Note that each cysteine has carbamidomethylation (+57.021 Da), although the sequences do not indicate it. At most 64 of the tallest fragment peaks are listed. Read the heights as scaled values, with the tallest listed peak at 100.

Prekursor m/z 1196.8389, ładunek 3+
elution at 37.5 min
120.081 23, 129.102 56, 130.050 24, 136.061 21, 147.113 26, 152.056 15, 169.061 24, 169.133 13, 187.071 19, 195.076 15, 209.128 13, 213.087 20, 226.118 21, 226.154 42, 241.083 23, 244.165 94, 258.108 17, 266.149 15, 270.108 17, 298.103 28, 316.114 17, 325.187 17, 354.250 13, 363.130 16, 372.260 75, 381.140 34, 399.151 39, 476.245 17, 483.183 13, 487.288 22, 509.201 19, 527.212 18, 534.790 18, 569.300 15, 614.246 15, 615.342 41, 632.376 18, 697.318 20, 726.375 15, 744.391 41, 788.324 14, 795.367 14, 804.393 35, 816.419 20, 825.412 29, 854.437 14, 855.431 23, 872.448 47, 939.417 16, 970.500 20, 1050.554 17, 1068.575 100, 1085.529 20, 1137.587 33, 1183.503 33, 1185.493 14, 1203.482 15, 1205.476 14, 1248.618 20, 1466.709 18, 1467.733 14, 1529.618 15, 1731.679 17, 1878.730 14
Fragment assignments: immonium F (120.081); y1-H2O (129.102); y1 (147.113); b2-H2O (169.061); b2 (187.071); y2-H2O (226.154); y2 (244.165); int. QE (258.108); b3-H2O (298.103); b3 (316.114); int. PVQ (325.187); y3-H2O (354.250); y3 (372.260); b4-H2O (399.151); int. EHES (483.183); y4 (487.288); b5-H2O (527.212); y9++ (534.790); y10-H3PO4++ (569.300); b6-H2O (614.246); y5 (615.342); int. PVQEQD (697.318); y6-H2O (726.375); y6 (744.391); y7-H2O (854.437); y7-NH3 (855.431); y7 (872.448); y9-H2O (1050.554); y9 (1068.575); y10-H3PO4 (1137.587); b11-H2O (1185.493); b11 (1203.482); y13-H3PO4 (1466.709); b14-H2O (1529.618); b16-H2O (1731.679); b17-H2O (1878.730)
Ranked matches:
- EGETQSGTFEHESQSDFQNSQS[Phospho]PVQEQDKPK [90%]
Elemental formula: C145H219N42O63P
Bond coverage: 11 of 30
From protein: RNA binding motif protein 6 (Rbm6, S4R1W5)
Position in protein: 341-371
Measured neutral mass: 3587.495 Da
Residues whose order the peaks leave open: E1-G2, T4-H11, E12-S22, P23-V24

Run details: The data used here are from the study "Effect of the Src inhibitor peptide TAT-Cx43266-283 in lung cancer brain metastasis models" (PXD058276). The sample was obtained from Mus musculus. Sample conditions: extract: phosphopeptides (titanium dioxide enrichment). The proteins had been digested by trypsin. MS used: Q Exactive.